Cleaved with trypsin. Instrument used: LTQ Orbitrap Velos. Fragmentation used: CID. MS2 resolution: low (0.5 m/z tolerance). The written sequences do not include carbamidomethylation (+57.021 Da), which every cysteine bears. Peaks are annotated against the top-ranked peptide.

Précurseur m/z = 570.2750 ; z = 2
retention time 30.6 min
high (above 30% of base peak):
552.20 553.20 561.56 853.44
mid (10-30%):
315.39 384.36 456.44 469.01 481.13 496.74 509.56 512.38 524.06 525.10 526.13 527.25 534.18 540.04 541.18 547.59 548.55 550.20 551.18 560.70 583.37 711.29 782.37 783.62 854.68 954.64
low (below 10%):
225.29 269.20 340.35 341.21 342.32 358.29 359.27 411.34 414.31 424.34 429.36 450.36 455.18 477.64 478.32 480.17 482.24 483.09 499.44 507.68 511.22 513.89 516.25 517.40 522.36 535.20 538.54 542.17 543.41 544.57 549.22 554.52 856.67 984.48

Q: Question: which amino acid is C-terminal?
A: Histidine (H).

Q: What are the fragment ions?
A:
| m/z | ion |
|---|---|
| 269.20 | b3-H2O |
| 358.29 | b4 |
| 384.36 | y3 |
| 411.34 | b5-H2O |
| 429.36 | b5 |
| 512.38 | y4 |
| 561.56 | parent-H2O²⁺ |
| 583.37 | y5 |
| 711.29 | y6 |
| 782.37 | y7 |
| 853.44 | y8 |
| 954.64 | y9 |
| 984.48 | b10 |

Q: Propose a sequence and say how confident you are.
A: NATAAQAQEVH (confidence 99%)

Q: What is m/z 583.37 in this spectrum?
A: m/z 583.37: y5, the last 5 residues (AQEVH), charge 1+.